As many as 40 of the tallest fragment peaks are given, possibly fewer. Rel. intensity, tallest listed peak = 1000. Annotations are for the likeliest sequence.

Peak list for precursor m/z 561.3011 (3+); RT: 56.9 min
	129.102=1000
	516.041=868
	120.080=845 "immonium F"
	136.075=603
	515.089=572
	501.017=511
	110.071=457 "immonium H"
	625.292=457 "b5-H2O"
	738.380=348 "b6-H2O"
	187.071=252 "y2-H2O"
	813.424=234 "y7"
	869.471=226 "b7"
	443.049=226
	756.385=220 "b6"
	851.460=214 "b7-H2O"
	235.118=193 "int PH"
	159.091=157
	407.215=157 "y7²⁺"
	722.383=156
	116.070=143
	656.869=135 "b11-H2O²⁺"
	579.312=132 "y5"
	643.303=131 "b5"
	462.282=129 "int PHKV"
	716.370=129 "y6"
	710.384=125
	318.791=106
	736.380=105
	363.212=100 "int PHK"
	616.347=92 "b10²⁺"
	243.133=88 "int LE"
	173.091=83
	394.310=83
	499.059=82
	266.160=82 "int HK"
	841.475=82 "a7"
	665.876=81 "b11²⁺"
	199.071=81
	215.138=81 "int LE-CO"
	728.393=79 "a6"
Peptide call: EDLERLLPHKVFEG, 99%
Molecular formula: C76H120N20O23 | Calculated mass: 1680.8835 Da | Error: -1.2 ppm | Explained intensity: 50% | Backbone bonds with an ion: 7 of 13 | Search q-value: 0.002 | Protein's organism: Homo sapiens | Neutral mass: 1680.881 Da | Residues whose order the peaks leave open: E1-R5, F12-G14

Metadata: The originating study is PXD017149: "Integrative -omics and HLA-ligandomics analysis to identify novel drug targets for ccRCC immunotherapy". organism=Homo sapiens. Conditions of this sample: material: tumor tissue; clinical group: clear cell renal cell carcinoma; extract: HLA class II peptides (Tü39 and L243 immunoprecipitation). The samples were not digested with a protease. The spectra come from LTQ Orbitrap, and fragmentation was by HCD.